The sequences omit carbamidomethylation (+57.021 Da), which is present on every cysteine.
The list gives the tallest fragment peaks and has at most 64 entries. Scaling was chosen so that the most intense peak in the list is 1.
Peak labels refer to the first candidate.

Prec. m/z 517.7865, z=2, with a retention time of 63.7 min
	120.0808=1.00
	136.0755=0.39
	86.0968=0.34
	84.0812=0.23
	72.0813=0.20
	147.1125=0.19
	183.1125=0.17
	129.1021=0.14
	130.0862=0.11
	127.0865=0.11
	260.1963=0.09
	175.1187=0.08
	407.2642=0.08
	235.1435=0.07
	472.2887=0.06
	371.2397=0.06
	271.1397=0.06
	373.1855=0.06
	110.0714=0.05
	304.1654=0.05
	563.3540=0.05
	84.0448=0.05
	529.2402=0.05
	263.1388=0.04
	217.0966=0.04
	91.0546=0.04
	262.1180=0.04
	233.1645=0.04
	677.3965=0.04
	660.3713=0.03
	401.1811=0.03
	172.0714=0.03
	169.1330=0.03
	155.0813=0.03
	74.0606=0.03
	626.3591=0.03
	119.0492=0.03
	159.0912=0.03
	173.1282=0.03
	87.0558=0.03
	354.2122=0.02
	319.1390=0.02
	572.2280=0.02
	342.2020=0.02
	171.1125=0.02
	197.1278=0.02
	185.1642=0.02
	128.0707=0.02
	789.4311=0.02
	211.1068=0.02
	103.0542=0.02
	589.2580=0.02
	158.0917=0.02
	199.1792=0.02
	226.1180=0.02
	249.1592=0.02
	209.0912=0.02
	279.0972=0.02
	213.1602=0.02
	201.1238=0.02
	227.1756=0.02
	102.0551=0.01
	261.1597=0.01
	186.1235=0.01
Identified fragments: 147.1125 y1, 260.1963 y2, 407.2642 y3, 563.3540 y5, 677.3965 y6, 211.1068 b2, 529.2402 b5, 129.1021 y1-H2O, 130.0862 y1-NH3, 660.3713 y6-NH3, 84.0448 a1, 183.1125 a2, 172.0714 int NG, 233.1645 int FL-CO, 261.1597 int FL, 262.1180 int FN, 271.1397 int NGV, 304.1654 int GVF, 319.1390 int FNG, 72.0813 V immonium, 84.0812 K-NH3 immonium, 86.0968 L/I immonium, 87.0558 N immonium, 120.0808 F immonium
Hits:
1) (-17.03)-QVFNGVFLK	near certain, 99%
Modifications: cyclisation to pyroglutamate on the N-terminus
Molecular formula: C51H75N11O12
Theoretical neutral mass: 1033.5597 Da
Share of listed intensity explained: 65%
Measured neutral mass: 1033.558 Da

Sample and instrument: Enzymatic digestion was performed using trypsin. How were the ions fragmented? By HCD.